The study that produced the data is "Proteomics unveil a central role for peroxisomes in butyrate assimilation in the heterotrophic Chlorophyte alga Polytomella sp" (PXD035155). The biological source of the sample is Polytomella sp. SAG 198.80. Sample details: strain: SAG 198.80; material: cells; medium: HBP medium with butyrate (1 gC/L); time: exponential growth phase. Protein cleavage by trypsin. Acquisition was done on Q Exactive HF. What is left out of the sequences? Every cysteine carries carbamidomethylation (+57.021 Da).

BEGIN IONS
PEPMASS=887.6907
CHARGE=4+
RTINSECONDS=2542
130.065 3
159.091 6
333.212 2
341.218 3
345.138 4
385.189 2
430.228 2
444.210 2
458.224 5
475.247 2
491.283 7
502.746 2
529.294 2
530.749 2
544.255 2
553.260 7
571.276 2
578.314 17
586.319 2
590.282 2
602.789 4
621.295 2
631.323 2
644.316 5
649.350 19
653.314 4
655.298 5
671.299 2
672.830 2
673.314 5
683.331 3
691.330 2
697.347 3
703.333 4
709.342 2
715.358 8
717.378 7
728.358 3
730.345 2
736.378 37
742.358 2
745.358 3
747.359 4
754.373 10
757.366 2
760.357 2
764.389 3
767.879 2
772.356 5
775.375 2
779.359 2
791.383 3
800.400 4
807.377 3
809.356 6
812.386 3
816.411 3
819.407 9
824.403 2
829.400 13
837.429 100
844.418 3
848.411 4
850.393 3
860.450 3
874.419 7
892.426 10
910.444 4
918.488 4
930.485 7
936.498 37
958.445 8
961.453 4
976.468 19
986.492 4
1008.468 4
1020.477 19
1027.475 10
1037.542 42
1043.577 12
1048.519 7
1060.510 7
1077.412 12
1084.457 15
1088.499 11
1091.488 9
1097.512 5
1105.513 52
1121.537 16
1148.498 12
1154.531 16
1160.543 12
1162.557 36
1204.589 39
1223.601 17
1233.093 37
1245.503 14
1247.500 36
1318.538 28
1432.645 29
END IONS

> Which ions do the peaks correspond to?
Imm-W = 159.091, y3 = 333.212, b4 = 345.138, a5 = 430.228, b5 = 458.224, y5 = 491.283, b10-H2O++ = 544.255, b10++ = 553.260, y6 = 578.314, b6 = 586.319, b11++ = 602.789, b12-H2O++ = 644.316, y7 = 649.350, b12++ = 653.314, b13-H2O++ = 672.830, b13-NH3++ = 673.314, b7-H2O = 697.347, b7 = 715.358, y8 = 736.378, b15++ = 767.879, b8-NH3 = 812.386, y9-H2O = 819.407, b8 = 829.400, y9 = 837.429, y10-H2O = 918.488, y10 = 936.498, b9-H2O = 958.445, b9 = 976.468, b19++ = 1027.475, y11 = 1037.542, b10-NH3 = 1088.499, b21-H2O++ = 1097.512, b10 = 1105.513, b22-NH3++ = 1154.531, b11 = 1204.589

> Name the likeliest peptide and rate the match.
- TGADLKENFEVTGATFDKETGLWTVTSASGTSVK (confidence 99%)

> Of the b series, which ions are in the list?
b4, b5, b6, b7, b8, b9, b10, b11, b12, b15 and b19.

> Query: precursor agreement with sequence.
Computed m/z 887.6914, giving -0.8 ppm error.

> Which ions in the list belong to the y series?
y3, y5, y6, y7, y8, y9, y10 and y11.

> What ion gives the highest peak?
That's y9 at m/z 837.429, in other words the last 9 residues (TSASGTSVK), charge 1+.